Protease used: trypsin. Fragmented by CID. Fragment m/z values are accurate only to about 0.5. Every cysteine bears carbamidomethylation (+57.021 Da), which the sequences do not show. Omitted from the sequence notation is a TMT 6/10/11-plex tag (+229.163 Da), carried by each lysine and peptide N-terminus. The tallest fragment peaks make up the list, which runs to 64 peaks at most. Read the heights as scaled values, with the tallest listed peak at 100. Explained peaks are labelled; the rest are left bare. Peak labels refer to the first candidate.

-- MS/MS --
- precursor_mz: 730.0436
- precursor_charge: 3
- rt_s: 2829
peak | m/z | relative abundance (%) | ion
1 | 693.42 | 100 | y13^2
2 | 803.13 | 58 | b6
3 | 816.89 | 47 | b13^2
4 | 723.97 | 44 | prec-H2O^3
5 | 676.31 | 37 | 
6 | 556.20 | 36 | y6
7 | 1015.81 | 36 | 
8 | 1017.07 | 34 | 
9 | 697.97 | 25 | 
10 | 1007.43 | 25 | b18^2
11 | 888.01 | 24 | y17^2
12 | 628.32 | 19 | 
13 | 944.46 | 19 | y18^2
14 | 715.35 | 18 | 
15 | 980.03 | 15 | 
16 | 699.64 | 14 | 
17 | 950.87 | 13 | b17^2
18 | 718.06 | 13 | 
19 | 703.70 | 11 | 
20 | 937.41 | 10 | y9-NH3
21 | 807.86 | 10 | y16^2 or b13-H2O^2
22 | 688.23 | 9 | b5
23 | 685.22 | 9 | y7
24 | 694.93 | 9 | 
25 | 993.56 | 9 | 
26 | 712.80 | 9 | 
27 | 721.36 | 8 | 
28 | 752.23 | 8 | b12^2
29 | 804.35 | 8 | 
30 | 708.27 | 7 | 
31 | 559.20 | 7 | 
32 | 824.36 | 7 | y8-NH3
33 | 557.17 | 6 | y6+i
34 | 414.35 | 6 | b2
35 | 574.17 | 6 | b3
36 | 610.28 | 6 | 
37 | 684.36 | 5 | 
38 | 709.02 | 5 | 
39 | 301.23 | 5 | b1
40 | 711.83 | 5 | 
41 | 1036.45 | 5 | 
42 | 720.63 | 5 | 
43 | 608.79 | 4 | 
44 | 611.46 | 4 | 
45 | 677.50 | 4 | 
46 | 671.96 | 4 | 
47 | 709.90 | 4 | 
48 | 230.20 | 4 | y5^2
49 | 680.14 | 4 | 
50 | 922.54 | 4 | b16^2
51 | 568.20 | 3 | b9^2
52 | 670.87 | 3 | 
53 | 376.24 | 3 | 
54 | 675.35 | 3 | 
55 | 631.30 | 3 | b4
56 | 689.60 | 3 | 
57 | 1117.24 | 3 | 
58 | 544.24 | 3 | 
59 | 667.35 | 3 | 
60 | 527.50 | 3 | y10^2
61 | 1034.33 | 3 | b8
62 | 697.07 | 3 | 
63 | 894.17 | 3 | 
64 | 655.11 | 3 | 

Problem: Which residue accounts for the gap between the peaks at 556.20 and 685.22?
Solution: gap=129.02; residue=glutamate (E); residue mass=129.04

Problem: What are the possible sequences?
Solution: ALCGGDCATVLREPGGGLR (99%)